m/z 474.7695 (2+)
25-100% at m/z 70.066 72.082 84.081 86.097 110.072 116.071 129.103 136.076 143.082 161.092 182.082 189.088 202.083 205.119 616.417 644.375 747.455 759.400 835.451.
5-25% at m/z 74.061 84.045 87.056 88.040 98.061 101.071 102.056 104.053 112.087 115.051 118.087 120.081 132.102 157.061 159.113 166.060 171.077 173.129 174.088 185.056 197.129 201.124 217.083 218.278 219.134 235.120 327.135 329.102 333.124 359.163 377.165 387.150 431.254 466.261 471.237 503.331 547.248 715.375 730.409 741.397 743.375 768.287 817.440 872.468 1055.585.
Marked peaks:
| m/z | ion |
|---|---|
| 84.081 | K-NH3 immonium |
| 86.097 | L/I immonium |
| 87.056 | N immonium |
| 104.053 | M immonium |
| 112.087 | R-NH3 immonium |
| 132.102 | y1 |
| 174.088 | a2 |
| 185.056 | b2-NH3 |
| 201.124 | y2-H2O |
| 202.083 | b2 |
| 219.134 | y2 |
| 333.124 | b3 |
| 431.254 | y7 2+ |
| 466.261 | precursor-NH3 2+ |
| 503.331 | y4 |
| 616.417 | y5 |
| 730.409 | b6 |
| 747.455 | y6 |
| 817.440 | b7 |
Possible peptides:
- SNMIRKSL (high)
Modifications: none
Chemical formula: C39H73N13O12S
Monoisotopic mass: 947.5222 Da
Precursor mass error: +2.3 ppm
Matched intensity: 32%
Backbone bonds with an ion: 6 of 7
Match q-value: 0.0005
Measured neutral mass: 947.524 Da

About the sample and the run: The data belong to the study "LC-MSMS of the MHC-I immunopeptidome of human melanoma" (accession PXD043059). The origin of the sample is Homo sapiens. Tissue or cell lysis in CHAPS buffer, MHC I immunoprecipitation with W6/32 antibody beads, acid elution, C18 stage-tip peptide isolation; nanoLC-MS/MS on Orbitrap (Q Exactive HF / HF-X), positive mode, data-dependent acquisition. Sample conditions: extract: MHC class I immunoprecipitated peptides. Take into account that no protease digestion was applied to these peptides.